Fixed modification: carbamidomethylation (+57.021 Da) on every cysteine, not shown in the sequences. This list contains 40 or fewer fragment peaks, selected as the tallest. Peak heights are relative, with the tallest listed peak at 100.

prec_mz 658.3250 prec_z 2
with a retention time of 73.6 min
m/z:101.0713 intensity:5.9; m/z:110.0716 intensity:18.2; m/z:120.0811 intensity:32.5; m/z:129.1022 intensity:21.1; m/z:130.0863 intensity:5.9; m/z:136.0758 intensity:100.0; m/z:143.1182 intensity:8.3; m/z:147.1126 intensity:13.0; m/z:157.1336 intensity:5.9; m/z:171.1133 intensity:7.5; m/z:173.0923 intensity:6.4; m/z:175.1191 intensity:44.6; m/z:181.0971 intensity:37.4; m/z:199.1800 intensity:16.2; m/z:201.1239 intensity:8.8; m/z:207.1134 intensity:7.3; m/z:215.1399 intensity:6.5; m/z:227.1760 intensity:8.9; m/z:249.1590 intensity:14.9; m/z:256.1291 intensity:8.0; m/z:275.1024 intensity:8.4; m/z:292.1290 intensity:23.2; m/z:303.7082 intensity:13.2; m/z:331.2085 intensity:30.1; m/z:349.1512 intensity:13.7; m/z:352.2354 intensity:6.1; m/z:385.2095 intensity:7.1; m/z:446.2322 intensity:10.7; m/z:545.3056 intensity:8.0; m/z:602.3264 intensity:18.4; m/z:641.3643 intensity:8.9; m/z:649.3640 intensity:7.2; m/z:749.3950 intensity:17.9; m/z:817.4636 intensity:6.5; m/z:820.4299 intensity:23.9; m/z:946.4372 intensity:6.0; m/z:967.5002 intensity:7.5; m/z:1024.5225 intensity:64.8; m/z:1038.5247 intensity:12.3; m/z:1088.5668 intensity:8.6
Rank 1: YQGFAFGVGVDR [very strong, 99%]
PTMs: none
Formula: C61H86N16O17
Monoisotopic mass: 1314.6357 Da
Share of listed intensity explained: 56%
Bond coverage: 8 of 11
Measured neutral mass: 1314.635 Da
Order not shown by the fragments: Y1-Q2, G9-D11
Peak annotations: 136.0758 [Y immonium], 1024.5225 [y10], 175.1191 [y1], 120.0811 [F immonium], 820.4299 [y8], 292.1290 [b2], 602.3264 [y6], 749.3950 [y7], 349.1512 [b3], 446.2322 [y4], 275.1024 [b2-NH3], 545.3056 [y5], 967.5002 [y9], 101.0713 [Q immonium]

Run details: The sample was prepared from Methylocystis hydrogenophila. Sample details: strain: SC2; material: cells. Digestion was done with trypsin. Instrument: Q Exactive.